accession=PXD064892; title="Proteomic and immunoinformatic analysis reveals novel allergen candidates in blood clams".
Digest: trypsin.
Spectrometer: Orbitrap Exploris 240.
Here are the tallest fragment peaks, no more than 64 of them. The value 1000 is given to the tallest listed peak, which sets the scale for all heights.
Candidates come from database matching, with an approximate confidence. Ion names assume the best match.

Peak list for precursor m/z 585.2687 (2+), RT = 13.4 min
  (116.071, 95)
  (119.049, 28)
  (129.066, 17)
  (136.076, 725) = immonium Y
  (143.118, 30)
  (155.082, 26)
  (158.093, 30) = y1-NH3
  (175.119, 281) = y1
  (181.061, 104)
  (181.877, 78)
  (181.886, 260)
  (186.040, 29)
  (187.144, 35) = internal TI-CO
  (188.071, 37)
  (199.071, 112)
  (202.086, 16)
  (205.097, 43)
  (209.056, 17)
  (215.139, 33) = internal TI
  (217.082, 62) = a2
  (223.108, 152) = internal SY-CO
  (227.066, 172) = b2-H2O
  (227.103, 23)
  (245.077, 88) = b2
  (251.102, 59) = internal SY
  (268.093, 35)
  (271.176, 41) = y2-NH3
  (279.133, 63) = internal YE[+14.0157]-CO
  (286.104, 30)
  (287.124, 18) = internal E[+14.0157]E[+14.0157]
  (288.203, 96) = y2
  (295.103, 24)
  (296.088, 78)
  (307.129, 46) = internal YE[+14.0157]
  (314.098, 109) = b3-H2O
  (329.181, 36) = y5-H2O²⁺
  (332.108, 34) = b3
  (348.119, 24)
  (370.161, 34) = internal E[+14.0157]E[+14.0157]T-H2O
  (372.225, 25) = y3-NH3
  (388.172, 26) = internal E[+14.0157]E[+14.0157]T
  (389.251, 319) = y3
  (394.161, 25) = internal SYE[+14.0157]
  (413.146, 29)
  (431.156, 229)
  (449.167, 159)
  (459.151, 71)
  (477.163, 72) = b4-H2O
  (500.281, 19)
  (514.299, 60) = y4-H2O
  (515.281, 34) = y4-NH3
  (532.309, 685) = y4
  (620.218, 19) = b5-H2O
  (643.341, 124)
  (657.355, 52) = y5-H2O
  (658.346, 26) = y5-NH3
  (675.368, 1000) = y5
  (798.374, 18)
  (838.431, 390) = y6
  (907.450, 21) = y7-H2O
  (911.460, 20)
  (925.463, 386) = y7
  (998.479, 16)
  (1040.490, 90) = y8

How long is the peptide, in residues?
Peptide length = 9 residues.

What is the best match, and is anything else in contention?
EDSYE[+14.0157]E[+14.0157]TIR (probable)

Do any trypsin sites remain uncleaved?
Count: 0.